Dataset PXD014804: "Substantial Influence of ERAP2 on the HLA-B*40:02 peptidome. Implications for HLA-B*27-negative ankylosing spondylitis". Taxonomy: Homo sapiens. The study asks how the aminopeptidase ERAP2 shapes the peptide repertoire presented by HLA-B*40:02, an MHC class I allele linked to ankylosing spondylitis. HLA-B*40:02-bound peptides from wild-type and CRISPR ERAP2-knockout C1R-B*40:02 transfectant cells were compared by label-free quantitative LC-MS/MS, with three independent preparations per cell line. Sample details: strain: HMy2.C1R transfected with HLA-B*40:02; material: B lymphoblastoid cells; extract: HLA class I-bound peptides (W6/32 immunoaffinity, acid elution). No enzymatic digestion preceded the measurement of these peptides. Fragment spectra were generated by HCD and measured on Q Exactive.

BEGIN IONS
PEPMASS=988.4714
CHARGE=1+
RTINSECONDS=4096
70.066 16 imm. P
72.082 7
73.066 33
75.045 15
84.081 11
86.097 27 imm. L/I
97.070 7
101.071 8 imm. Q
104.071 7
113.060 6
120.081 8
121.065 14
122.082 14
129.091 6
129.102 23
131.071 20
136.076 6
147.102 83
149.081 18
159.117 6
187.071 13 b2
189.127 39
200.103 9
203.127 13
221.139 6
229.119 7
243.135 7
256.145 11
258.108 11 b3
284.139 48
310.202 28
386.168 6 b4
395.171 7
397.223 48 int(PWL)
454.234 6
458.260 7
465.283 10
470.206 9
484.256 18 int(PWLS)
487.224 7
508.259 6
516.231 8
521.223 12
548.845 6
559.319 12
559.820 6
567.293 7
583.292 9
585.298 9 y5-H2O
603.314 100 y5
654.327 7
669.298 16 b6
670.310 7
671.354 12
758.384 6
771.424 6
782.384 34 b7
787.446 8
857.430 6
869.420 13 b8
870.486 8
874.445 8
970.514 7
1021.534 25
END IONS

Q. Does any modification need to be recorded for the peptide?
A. Nope.

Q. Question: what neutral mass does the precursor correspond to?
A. With 1.00728 as the proton mass, (m/z − 1.00728) × 1 = 987.464 Da.

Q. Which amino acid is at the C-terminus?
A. That is threonine (T).

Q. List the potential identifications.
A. GEAQPWLST
Probability correct: 0.99